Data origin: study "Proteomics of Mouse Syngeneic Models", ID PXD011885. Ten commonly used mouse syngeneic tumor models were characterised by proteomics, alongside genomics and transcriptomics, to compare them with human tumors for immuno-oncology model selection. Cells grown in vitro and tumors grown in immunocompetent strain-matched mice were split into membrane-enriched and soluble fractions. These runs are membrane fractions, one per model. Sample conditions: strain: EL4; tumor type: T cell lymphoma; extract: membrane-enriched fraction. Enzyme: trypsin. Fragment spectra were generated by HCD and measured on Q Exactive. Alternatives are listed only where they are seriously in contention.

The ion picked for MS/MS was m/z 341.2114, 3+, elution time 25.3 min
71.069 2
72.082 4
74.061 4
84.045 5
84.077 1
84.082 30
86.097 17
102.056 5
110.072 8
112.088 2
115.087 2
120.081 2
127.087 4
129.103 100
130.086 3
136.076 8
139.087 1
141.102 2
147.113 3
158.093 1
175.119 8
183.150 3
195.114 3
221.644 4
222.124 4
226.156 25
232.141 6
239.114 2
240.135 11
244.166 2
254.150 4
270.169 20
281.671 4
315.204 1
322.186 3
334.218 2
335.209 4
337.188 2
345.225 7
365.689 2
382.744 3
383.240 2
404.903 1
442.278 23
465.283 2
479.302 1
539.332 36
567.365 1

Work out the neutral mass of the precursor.
First m/z − 1.00728, then × 3: 1020.612 Da.

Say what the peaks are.
84.045 (immonium E-18), 84.082 (immonium K-17), 86.097 (immonium L/I), 102.056 (a1), 112.088 (immonium R-17), 158.093 (y1-17), 175.119 (y1), 221.644 (y4^2), 232.141 (y2), 240.135 (b2-18), 270.169 (y5^2), 281.671 (b5-18^2), 334.218 (y6^2), 335.209 (parent-18^3), 337.188 (b3-18), 345.225 (y3), 382.744 (y7^2), 442.278 (y4), 465.283 (b4-18), 539.332 (y5)

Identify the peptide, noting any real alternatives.
EKPKPPLGR
Reliability: high, 99%

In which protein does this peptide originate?
LOC72520 protein (LOC72520, Q811J2), residues 169 to 177.

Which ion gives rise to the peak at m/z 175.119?
Identity of m/z 175.119: y1 - the last residue (R), charge 1+.

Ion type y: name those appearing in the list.
y1, y2, y3, y4, y5, y6 and y7.